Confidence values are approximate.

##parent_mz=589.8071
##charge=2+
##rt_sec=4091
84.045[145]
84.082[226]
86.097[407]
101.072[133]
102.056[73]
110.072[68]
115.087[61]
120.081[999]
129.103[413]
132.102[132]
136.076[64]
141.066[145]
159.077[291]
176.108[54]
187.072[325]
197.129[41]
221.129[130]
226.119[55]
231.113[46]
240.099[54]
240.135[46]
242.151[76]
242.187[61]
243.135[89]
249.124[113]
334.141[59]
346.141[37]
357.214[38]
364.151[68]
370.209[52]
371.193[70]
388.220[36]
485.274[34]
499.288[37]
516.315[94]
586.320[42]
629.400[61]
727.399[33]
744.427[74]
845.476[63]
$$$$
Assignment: GEFTDLKQQL (0.99)
Elemental formula: C52H83N13O18
Theoretical neutral mass: 1177.5979 Da
Share of listed intensity explained: 79%
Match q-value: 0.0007
Taxon: Homo sapiens
Neutral mass: 1177.600 Da
Ion assignments: 120.081 = immonium F, 86.097 = immonium L/I, 187.072 = b_2, 159.077 = a_2, 84.082 = immonium K-NH3, 84.045 = immonium E-H2O, 101.072 = immonium Q, 132.102 = y_1, 221.129 = internal FT-CO, 249.124 = internal FT, 516.315 = y_4, 243.135 = y_2-NH3, 242.151 = y_2-H2O, 744.427 = y_6, 102.056 = immonium E, 371.193 = y_3-NH3, 364.151 = internal FTD, 845.476 = y_7, 242.187 = internal LK, 629.400 = y_5, 334.141 = b_3, 370.209 = y_3-H2O, 231.113 = internal FT-H2O, 357.214 = internal DLK, 499.288 = y_4-NH3, 346.141 = internal FTD-H2O, 388.220 = y_3, 485.274 = internal DLKQ, 727.399 = y_6-NH3

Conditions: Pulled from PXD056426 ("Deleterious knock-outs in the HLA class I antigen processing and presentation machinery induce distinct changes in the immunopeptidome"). Species of origin: Homo sapiens. Recorded for this sample: strain: HAP1; material: cultured cells; extract: HLA class I immunopeptides (W6/32 immunoprecipitation). No protease step here; the peptides were measured undigested. Instrument = Q Exactive HF; fragmentation = HCD.